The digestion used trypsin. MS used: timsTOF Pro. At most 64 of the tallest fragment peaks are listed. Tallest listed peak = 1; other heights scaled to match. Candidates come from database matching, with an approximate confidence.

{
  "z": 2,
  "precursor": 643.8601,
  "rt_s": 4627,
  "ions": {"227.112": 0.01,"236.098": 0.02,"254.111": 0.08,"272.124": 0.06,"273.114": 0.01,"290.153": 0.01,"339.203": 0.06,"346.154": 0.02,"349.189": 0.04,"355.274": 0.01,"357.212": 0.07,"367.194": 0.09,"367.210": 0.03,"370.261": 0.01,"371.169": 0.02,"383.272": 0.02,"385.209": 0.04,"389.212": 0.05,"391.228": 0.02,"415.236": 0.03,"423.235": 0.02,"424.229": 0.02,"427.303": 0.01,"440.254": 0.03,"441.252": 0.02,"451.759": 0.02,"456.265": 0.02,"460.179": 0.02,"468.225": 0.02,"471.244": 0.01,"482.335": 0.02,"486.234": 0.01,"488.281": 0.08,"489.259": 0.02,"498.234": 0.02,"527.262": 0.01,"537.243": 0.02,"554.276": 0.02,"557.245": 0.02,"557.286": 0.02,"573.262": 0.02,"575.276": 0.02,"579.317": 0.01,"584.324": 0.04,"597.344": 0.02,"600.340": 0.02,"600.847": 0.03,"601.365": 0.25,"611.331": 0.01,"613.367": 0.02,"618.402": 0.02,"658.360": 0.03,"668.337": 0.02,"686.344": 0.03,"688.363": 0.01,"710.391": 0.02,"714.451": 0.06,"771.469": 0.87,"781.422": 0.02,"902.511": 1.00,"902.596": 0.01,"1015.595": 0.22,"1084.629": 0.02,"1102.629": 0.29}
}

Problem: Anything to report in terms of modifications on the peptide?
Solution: No modification to report.

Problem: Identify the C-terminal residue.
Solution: Arginine [R].

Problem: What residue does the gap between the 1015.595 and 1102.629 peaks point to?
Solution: That is a gap of 87.034, so it matches serine (S) (residue mass 87.032).

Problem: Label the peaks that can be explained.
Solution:
mz,ion
254.111,b3-18
272.124,b3
273.114,y2-17
357.212,a4
367.194,b4-18
385.209,b4
389.212,y3
415.236,IMGI internal
451.759,y8^2
486.234,PSIMG internal
488.281,y4
498.234,b5-18
573.262,b6
600.340,y11^2
600.847,y11^2 M+1
601.365,y5
658.360,a7
668.337,b7-18
686.344,b7
714.451,y6
771.469,y7
781.422,b8-18
902.511,y8
1015.595,y9
1084.629,y10-18
1102.629,y10

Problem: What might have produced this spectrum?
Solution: SPSIMGILVVDR
Estimated probability: 99%

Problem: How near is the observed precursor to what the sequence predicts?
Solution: The error is -0.6 ppm relative to the theoretical m/z of 643.8605.

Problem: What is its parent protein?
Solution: Polypeptide N-acetylgalactosaminyltransferase (A0A8C7RY46, Oncorhynchus mykiss), residues 342 to 353 (not unique: other genes encoding it, 9).

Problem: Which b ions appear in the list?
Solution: b3, b4, b6 and b7.